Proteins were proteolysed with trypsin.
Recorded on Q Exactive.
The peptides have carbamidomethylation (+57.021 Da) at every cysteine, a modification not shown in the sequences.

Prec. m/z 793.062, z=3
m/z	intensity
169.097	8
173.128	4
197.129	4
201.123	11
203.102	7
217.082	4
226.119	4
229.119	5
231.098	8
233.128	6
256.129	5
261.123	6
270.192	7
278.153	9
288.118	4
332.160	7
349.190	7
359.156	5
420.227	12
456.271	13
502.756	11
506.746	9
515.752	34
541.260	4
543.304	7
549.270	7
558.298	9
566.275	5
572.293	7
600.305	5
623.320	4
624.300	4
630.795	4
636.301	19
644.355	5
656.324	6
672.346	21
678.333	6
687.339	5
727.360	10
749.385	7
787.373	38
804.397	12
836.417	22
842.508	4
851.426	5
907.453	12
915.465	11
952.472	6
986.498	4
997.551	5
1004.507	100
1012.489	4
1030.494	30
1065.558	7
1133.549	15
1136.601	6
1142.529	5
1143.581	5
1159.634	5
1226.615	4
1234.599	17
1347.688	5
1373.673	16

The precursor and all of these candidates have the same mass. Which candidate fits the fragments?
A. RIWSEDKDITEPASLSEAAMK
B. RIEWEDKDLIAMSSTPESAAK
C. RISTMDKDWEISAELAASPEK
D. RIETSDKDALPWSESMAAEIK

Option A. Matched fragment ions of the b and y series: 25 for A, 1 for B, 4 for C and 3 for D.

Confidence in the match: confident, 99%
Marked peaks: 169.097 internal PA, 173.128 internal SL-CO, 201.123 internal SL, 203.102 internal TE-CO, 217.082 internal SE, 229.119 internal DI, 231.098 internal TE, 256.129 internal PAS, 261.123 y2-NH3, 270.192 b2, 278.153 y2, 288.118 internal SEA, 332.160 y3-NH3, 349.190 y3, 359.156 internal DKD, 420.227 y4, 456.271 b3, 502.756 y10 2+, 506.746 b8-H2O 2+, 515.752 b8 2+, 543.304 b4, 549.270 y5, 572.293 b9 2+, 636.301 y6, 644.355 a5, 672.346 b5, 678.333 b11-H2O 2+, 687.339 b11 2+, 749.385 y7, 787.373 b6, 836.417 y8, 907.453 y9, 915.465 b7, 986.498 y10-H2O, 1004.507 y10, 1012.489 b8-H2O, 1030.494 b8, 1133.549 y11, 1143.581 b9, 1226.615 b10-H2O, 1234.599 y12, 1347.688 y13, 1373.673 b11